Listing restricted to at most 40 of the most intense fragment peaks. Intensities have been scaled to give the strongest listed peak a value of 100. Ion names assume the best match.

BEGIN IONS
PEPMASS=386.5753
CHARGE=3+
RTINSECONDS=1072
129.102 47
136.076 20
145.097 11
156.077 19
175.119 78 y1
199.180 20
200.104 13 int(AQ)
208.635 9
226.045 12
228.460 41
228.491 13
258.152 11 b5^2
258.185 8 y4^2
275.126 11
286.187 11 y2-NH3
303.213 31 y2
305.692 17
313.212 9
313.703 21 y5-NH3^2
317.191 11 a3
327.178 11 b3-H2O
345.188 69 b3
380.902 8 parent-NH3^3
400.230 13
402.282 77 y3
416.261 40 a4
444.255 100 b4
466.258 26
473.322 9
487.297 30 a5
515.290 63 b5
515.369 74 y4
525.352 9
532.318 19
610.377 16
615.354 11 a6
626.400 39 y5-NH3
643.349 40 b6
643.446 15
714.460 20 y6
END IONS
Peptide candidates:
#1 RSTVAQLVKR	near certain
Modifications: none
Formula: C49H92N18O14
Theoretical neutral mass: 1156.7040 Da
Mass error: +0.0 ppm
Share of listed intensity explained: 70%
Bonds covered: 7 of 9
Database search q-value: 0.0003
Protein match: ATP synthase F(1) complex subunit alpha, mitochondrial (ATP5F1A, P25705)
Precursor neutral mass: 1156.704 Da
Order not fixed by the main ion series: R1-T3

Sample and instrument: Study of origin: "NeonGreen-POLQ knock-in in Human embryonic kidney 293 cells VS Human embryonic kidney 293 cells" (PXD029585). Sample species: Homo sapiens. Conditions of this sample: strain: HEK-293T; material: nuclear extract; extract: mNeonGreen-Trap immunoprecipitation. The proteins had been digested by trypsin. These are HCD spectra acquired on Orbitrap Exploris 480.